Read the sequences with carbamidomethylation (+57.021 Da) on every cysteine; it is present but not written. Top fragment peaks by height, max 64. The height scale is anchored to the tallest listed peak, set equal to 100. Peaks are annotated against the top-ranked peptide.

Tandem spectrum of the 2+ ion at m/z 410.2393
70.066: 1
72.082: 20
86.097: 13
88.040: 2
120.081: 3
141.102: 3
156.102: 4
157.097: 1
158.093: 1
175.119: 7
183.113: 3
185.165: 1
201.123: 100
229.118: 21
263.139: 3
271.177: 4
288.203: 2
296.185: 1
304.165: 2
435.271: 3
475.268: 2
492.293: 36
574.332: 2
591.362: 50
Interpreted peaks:
- 175.12: y1 +R
- 288.20: y2 +L
- 435.27: y3 +F
- 492.29: y4 +G
- 591.36: y5 +V
- 296.19: y5++
- 229.12: b2 +DI
- 158.09: y1-NH3
- 271.18: y2-NH3
- 475.27: y4-NH3
- 574.33: y5-NH3
- 88.04: a1
- 201.12: a2
- 157.10: internal VG
- 304.17: internal VGF
- 72.08: V immonium
- 86.10: L/I immonium
- 120.08: F immonium
Top candidate: DIVGFLR - 0.95
Cleavages seen: 5 of 6
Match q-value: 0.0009
Measured neutral mass: 818.464 Da

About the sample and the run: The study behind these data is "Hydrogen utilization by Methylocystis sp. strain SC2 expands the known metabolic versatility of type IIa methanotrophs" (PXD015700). The sample originates from Methylocystis hydrogenophila. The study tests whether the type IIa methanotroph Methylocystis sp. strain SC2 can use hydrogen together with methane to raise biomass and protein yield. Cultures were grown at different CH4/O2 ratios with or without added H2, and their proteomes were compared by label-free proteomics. Conditions of this sample: strain: SC2; material: cells. The proteins were cleaved with trypsin. For these measurements the instrument was Q Exactive.